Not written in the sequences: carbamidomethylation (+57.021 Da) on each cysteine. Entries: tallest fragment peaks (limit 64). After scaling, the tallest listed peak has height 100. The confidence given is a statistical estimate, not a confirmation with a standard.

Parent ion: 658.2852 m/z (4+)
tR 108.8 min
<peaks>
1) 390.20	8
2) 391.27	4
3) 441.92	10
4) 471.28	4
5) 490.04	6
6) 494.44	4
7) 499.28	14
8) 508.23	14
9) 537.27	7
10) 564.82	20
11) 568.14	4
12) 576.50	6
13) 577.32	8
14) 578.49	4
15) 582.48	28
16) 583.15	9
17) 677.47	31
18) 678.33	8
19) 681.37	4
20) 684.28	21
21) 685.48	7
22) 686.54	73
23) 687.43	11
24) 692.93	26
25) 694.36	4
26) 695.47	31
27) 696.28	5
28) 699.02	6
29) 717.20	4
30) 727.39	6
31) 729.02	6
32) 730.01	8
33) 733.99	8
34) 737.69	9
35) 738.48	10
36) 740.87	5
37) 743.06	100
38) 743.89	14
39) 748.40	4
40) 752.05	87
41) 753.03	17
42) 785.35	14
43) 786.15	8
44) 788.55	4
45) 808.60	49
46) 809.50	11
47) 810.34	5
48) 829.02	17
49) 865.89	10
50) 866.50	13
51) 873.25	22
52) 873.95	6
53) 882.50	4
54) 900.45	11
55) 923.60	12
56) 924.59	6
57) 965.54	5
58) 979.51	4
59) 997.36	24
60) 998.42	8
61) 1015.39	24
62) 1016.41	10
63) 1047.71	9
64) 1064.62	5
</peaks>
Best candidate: DAGIHHMYEM[+15.9949]STLIDDTM[+15.9949]FNEK (toss-up, 60%) / DAGIHHM[+15.9949]YEMSTLIDDTM[+15.9949]FNEK (toss-up, 40%)
Positional isomers that this scan does not fully resolve.
Protein match: Citrate synthase (B9G79_15575, A0A1Z3NBN3)
Organism: Bdellovibrio bacteriovorus
Measured neutral mass: 2629.112 Da
Peak identities (best match):
390.20 y3
537.27 y4
684.28 y5
785.35 y6
900.45 y7
1015.39 y8
508.23 y8++
564.82 y9++
695.47 b12++
752.05 b13++
808.60 b14++
865.89 b15++
923.60 b16++
1047.71 b18++
997.36 y8-H2O
686.54 b12-H2O++
743.06 b13-H2O++
685.48 y5 13C
786.15 y6 13C
1016.41 y8 13C

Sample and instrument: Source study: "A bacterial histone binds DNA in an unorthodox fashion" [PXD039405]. Sample conditions: organism: Bdellovibrio bacteriovorus; material: cells; extract: sucrose gradient top fraction (soluble cytosolic proteins); method: LTQ Orbitrap Velos, CID, 120 min stepped gradient. The proteins were cleaved with trypsin. Ion dissociation was performed by CID. Fragment masses are of low resolution, good to about 0.5 m/z.